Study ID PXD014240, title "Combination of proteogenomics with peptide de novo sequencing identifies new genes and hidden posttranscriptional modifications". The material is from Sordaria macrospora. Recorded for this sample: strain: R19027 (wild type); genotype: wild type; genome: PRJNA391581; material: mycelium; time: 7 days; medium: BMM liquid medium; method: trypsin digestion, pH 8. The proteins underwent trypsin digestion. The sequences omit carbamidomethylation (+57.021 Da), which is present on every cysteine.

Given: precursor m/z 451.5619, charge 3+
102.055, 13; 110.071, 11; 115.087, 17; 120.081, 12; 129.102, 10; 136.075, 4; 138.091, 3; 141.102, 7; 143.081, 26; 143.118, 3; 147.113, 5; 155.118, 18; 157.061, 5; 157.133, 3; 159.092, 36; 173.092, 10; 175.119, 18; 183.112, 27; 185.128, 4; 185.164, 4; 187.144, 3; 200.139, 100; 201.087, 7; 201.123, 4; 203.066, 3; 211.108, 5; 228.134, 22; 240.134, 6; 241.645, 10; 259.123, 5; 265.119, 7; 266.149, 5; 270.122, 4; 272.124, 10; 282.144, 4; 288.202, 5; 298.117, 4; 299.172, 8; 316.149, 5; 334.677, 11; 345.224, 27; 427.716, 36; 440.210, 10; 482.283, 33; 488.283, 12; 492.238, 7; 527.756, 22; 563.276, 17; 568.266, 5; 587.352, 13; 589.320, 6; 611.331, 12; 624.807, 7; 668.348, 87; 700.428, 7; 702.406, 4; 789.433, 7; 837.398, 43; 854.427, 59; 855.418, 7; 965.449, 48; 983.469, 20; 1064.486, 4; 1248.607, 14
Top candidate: NLAAEWGEHGIR
Assignment confidence: 0.99
Mods: none | Molecular formula: C59H89N19O18 | Monoisotopic mass: 1351.6633 Da | Matched intensity: 70% | Cleavages seen: 10 of 11 | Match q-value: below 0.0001 | Protein: Uncharacterized protein (SMACR_04992, A0A8S8ZZE8) | Residues: 258-269 | Species: Sordaria macrospora | Neutral mass: 1351.664 Da
Assigned peaks: {"Imm-E": 102.055, "Imm-H": 110.071, "int. AA-CO": 115.087, "int. AA": 143.081, "int. LA-CO": 157.133, "Imm-W": 159.092, "int. AE-CO": 173.092, "y1": 175.119, "int. LA": 185.128, "a2": 200.139, "int. AE": 201.087, "b2-NH3": 211.108, "b2": 228.134, "y4^2+": 241.645, "int. AAE": 272.124, "b3-NH3": 282.144, "y2": 288.202, "b3": 299.172, "y6^2+": 334.677, "y3": 345.224, "y7^2+": 427.716, "y4": 482.283, "y8^2+": 492.238, "y9^2+": 527.756, "y10^2+": 563.276, "y5": 611.331, "y6": 668.348, "y7-NH3": 837.398, "y7": 854.427, "y8": 983.469}